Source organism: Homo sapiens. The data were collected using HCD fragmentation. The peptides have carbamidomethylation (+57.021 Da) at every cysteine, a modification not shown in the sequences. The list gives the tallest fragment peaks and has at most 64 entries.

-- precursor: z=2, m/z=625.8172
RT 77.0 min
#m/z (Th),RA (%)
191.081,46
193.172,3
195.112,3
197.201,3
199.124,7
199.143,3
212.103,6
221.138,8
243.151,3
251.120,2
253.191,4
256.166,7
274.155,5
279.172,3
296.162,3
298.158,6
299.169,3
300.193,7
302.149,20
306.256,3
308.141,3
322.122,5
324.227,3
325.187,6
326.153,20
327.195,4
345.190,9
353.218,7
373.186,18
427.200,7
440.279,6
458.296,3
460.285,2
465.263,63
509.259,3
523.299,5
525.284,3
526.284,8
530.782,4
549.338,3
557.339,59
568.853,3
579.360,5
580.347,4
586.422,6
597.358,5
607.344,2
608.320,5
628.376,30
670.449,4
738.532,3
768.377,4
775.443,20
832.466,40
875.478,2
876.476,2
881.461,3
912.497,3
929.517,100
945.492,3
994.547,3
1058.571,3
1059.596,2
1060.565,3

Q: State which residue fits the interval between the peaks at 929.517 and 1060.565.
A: Gap of 131.048 observed, consistent with residue mass 131.040 for methionine (M).

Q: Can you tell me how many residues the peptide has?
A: It has 11 residues.

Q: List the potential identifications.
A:
#1 [+43.0058]-FMPGFAPLTAR, near certain

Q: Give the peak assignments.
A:
b1 191.081
y5++ 279.172
int. PGF 302.149
b2 322.122
int. PGFA 373.186
y4 460.285
y9++ 465.263
y10++ 530.782
y5 557.339
y6 628.376
y7 775.443
y8 832.466
y9-NH3 912.497
y9 929.517
y10 1060.565

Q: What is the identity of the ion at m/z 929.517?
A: m/z 929.517 is identified as y9, representing the last 9 residues (PGFAPLTAR), charge 1+.

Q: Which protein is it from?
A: Tubulin beta-3 chain (TUBB3, Q13509), residues 266 to 276.

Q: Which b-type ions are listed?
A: b1 and b2.

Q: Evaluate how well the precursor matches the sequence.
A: Taking 625.8212 as the calculated m/z, the error equals -6.3 ppm.